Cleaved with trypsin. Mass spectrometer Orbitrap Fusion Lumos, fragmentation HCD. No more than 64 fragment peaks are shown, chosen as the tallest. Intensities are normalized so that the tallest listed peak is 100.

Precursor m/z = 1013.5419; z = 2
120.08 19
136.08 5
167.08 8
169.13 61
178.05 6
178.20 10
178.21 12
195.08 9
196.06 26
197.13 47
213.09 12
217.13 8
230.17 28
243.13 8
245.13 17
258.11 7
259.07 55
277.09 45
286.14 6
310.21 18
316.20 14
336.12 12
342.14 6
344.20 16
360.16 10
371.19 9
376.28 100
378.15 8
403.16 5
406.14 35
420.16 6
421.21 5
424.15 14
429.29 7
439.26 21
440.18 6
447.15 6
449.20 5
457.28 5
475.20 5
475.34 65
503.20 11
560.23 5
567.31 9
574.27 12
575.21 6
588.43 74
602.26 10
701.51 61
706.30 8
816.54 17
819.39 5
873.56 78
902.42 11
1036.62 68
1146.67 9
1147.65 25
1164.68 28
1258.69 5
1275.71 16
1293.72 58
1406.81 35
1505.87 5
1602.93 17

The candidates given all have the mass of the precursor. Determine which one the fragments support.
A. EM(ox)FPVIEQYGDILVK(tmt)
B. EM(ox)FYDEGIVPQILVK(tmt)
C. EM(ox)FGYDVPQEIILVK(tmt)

Choice A, EM(ox)FPVIEQYGDILVK(tmt).

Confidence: firm
Peak assignments:
mz,ion
120.08,imm(F)
136.08,imm(Y)
169.13,PV-CO internal
197.13,PV internal
213.09,b2-CH4SO
217.13,FP-CO internal
230.17,intact tag
243.13,IE internal
245.13,FP internal
258.11,EQ internal
259.07,b2-H2O
277.09,b2
286.14,GDI internal
310.21,PVI internal
336.12,YGD internal
344.20,FPV internal
360.16,b3-CH4SO
371.19,IEQ internal
376.28,y1
406.14,b3-H2O
424.15,b3
439.26,PVIE internal
449.20,YGDI internal
457.28,FPVI internal
475.34,y2
503.20,b4-H2O
567.31,PVIEQ internal
588.43,y3
602.26,b5-H2O
701.51,y4
816.54,y5
873.56,y6
1036.62,y7
1146.67,y8-H2O
1147.65,y8-NH3
1164.68,y8
1275.71,y9-H2O
1293.72,y9
1406.81,y10
1505.87,y11
1602.93,y12